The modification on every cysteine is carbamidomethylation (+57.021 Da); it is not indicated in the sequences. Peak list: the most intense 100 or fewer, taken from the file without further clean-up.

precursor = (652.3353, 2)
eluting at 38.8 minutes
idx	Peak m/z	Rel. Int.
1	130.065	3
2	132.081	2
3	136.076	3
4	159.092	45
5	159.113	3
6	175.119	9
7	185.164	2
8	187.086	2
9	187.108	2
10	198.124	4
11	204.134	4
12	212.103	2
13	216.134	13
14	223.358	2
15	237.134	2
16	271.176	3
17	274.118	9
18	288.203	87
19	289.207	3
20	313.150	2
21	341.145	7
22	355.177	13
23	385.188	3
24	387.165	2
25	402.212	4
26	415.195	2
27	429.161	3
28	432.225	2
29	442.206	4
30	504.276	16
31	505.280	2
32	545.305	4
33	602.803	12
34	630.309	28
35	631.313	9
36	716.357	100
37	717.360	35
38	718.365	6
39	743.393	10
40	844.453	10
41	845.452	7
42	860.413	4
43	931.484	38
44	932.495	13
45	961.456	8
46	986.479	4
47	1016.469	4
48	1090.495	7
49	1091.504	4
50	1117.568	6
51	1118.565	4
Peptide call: VSWSKPDTDLR (99%)
Modified residues: none; Molecular formula: C57H90N16O19; Monoisotopic mass: 1302.6568 Da; Precursor error: -0.6 ppm; Intensity explained: 79%; Bonds covered: 8 of 10; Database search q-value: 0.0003; Protein's organism: Mus musculus; Precursor neutral mass: 1302.656 Da; Termini: one end was not made by the enzyme; Order taken from the database: P6-D7, T8-D9
Peak identities:
159.09	immonium W
159.11	a2
175.12	y1
187.11	b2
198.12	SK-18 internal
216.13	SK internal
271.18	y2-17
274.12	SW internal
288.20	y2
289.21	y2 iso1
355.18	b3-18
402.21	WSK internal
429.16	PDTD internal
442.21	b4-18
504.28	y4
505.28	y4 iso1
602.80	y10(2+)
716.36	y6
717.36	y6 iso1
718.37	y6 iso2
844.45	y7
845.45	y7 iso1
931.48	y8
932.50	y8 iso1
1016.47	b9
1117.57	y9
1118.57	y9 iso1

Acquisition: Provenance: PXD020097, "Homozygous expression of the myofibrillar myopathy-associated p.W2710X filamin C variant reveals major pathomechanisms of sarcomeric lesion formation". The analysed material came from Mus musculus. Sample details: material: soleus muscle fiber sarcoplasm, laser-microdissected; extract: tryptic digest. Proteolysis: trypsin. Instrument of acquisition: Q Exactive.